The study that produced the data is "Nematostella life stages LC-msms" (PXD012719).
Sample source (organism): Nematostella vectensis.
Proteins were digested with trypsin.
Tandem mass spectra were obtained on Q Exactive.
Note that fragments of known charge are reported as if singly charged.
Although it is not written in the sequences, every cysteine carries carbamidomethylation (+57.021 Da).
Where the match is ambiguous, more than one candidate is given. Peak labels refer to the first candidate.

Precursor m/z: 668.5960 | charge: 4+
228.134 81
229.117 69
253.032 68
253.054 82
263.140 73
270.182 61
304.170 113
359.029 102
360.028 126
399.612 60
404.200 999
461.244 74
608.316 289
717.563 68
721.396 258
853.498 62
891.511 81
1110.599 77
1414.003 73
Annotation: 461.24: y4, 608.32: y5 +F, 721.40: y6 +I, 229.12: b2 +LD
Top candidate: LDTLCDLYETLTITQAVIFANTR
Chance of being right: 60%
Other possibilities: none
Measured neutral mass: 2670.355 Da